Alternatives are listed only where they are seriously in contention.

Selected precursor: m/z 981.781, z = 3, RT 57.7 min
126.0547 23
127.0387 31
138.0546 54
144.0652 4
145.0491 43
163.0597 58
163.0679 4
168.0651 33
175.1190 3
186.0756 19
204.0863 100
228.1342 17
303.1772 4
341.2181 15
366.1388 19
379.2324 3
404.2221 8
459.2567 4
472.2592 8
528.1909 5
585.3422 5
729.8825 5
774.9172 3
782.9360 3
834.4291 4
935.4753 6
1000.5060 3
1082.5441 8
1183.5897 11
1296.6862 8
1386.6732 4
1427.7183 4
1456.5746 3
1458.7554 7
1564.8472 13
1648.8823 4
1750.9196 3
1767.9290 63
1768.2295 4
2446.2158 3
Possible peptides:
1. LNLMLTFTN(+1378.48)ITQR (90%)
Calculated mass: 2942.3200 Da
Backbone bonds with an ion: 7 of 12
Order taken from the database: L1-N2, T6-I10
Annotated peaks: {"y1": 175.12, "y2": 303.18, "y3": 404.22, "b2": 228.13, "b3": 341.22, "b4": 472.26, "b5": 585.34, "HexNAc fragment": 138.05, "HexNAc fragment": 144.07, "HexNAc-2H2O": 168.07, "HexNAc-H2O": 186.08, "HexNAc": 204.09, "HexHexNAc": 366.14, "Hex2HexNAc": 528.19, "Y0^2+": 782.94, "Y0": 1564.85, "Y1": 1767.93}

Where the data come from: Sample details: organism: Glycine max; material: soybean protein isolate; extract: alkaline extraction, acid precipitation, soluble at pH 7.2, ultrafiltration 3 kDa. Digestion was done with trypsin. Note that the data were acquired on Orbitrap Exploris 480 with HCD fragmentation.